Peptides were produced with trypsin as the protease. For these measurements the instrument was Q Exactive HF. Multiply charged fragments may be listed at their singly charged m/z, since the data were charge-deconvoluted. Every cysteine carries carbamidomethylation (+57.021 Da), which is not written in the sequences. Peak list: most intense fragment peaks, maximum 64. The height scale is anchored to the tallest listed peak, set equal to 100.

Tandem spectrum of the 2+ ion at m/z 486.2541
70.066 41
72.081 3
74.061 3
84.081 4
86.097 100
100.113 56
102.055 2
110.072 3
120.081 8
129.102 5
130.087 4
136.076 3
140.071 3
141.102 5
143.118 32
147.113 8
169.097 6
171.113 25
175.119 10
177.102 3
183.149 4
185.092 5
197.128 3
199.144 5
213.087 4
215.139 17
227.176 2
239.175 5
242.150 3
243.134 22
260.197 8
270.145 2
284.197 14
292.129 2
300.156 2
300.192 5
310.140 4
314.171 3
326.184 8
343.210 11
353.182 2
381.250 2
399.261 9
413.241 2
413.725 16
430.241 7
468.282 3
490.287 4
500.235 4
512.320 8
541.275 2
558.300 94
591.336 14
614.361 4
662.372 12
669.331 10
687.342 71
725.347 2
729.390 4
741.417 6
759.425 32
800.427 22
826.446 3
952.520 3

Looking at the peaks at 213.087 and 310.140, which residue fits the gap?
gap=97.053; residue=proline (P); residue mass=97.053

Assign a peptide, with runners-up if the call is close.
[-17.0265]-QTPATTEIK
ID confidence: confident, 99%

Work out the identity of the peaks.
70.066: imm P, 74.061: imm T, 84.081: imm K-NH3, 86.097: imm L/I, 102.055: imm E, 129.102: y1-H2O, 130.087: y1-NH3, 147.113: y1, 185.092: a2, 213.087: b2, 260.197: y2, 270.145: internal TPA, 292.129: b3-H2O, 310.140: b3, 490.287: y4, 500.235: internal PATTE, 591.336: y5, 662.372: y6, 741.417: y7-H2O, 759.425: y7

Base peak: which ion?
m/z 86.097, ion imm L/I, the immonium ion of leucine or isoleucine.

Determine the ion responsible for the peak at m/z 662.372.
That's y6 at m/z 662.372, in other words the last 6 residues (ATTEIK), charge 1+.

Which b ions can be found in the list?
b2 and b3.

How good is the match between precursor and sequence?
Theoretical m/z = 486.2558, thus error = -3.6 ppm.